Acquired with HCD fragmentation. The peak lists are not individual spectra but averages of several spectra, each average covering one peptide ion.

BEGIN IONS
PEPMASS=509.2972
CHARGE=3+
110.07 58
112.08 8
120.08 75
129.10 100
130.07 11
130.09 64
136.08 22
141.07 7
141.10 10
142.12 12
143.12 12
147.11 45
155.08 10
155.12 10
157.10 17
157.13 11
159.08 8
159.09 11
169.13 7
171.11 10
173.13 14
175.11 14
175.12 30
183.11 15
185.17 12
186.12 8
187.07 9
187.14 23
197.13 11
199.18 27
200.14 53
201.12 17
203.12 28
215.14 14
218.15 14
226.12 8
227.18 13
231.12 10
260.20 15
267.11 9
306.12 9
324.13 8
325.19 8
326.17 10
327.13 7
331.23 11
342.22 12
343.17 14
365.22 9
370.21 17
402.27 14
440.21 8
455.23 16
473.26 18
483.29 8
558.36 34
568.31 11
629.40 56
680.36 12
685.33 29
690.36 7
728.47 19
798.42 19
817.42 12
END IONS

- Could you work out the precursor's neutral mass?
  That works out to 1524.870 Da: (m/z − 1.00728) × 3.

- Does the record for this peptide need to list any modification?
  None.

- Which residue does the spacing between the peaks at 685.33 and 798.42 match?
  The observed gap, 113.09, agrees with the residue mass of leucine or isoleucine (L/I), 113.08.

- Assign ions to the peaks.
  {"y1-H2O": 129.10, "y1-NH3": 130.09, "y1": 147.11, "a2": 203.12, "b2": 231.12, "y2": 260.20, "internal PDI": 326.17, "internal NPD": 327.13, "y3": 331.23, "internal VKN": 342.22, "b6++": 343.17, "y4": 402.27, "internal NPDI": 440.21, "internal KNPD": 455.23, "b4": 473.26, "y6": 558.36, "y7": 629.40, "b6": 685.33, "y8": 728.47, "b7": 798.42}

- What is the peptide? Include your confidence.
  MVKNPDIVAGVAALK 99%

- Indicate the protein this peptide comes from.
  Coenzyme A biosynthesis bifunctional protein CoaBC (coaBC, P0ABQ0), residues 304 to 318.

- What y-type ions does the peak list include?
  y1, y2, y3, y4, y6, y7 and y8.